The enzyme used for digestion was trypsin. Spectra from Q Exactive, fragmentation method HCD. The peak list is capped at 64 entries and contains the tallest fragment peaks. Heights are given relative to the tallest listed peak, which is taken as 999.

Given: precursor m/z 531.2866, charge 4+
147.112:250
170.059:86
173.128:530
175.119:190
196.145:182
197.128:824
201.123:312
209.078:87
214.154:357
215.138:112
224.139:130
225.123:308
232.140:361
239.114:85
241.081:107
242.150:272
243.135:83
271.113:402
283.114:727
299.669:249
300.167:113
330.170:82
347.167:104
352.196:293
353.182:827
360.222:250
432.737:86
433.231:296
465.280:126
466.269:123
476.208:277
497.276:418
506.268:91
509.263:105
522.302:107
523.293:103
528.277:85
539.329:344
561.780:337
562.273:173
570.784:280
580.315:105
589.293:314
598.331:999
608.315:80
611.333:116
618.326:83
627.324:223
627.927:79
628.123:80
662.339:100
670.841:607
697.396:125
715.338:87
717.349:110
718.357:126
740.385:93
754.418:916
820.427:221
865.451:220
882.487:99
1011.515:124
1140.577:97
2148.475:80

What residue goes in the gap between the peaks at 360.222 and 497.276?
Delta = 137.054; match: histidine (H) (residue mass 137.059).

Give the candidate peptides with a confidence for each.
QLQLGK(gg)SLEEQGVTHNVK (high)

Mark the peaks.
- y1, 147.112
- int. SL-CO, 173.128
- int. SL, 201.123
- a2, 214.154
- int. LE-CO, 215.138
- b2-H2O, 224.139
- b2-NH3, 225.123
- int. TH, 239.114
- b2, 242.150
- int. LE, 243.135
- y5^2, 299.669
- int. GK(gg), 300.167
- b3-H2O, 352.196
- b3-NH3, 353.182
- y3, 360.222
- y8-H2O^2, 432.737
- y8-NH3^2, 433.231
- b4-H2O, 465.280
- b4-NH3, 466.269
- y4, 497.276
- y9^2, 506.268
- b5-H2O, 522.302
- b5-NH3, 523.293
- y13^3, 528.277
- y10-H2O^2, 561.780
- y10-NH3^2, 562.273
- y10^2, 570.784
- y5-H2O, 580.315
- y5, 598.331
- y11-H2O^2, 618.326
- y11^2, 627.324
- y12-NH3^2, 662.339
- y12^2, 670.841
- y6, 697.396
- y7, 754.418
- y14^2, 820.427
- y8-NH3, 865.451
- y8, 882.487
- y9, 1011.515
- y10, 1140.577